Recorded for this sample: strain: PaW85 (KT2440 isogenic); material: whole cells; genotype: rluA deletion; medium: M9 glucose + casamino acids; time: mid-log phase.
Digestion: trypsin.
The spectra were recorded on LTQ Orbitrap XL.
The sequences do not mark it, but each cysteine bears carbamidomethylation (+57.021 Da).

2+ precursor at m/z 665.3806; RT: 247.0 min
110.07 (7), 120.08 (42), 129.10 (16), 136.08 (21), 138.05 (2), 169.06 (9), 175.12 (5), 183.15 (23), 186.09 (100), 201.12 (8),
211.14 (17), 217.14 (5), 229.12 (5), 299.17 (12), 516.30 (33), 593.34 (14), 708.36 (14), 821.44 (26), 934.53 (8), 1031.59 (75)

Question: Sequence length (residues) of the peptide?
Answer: Residue count: 12.

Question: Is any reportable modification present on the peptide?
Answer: No, none.

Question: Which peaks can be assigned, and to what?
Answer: 120.08 is immonium F; 169.06 is b2-NH3; 175.12 is y1; 183.15 is int(LP-CO); 186.09 is b2; 201.12 is int(LS); 211.14 is int(LP); 229.12 is int(LD); 299.17 is b3; 516.30 is y9^2; 593.34 is y5; 708.36 is y6; 821.44 is y7; 934.53 is y8; 1031.59 is y9

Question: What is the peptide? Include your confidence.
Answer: ANLPLLDAFLSR, secure

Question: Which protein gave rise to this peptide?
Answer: Methyltransferase (PP_0511, A0A140FVZ2), residues 156 to 167.

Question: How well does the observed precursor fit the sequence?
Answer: m/z (calc) = 665.3799; error = +1.1 ppm.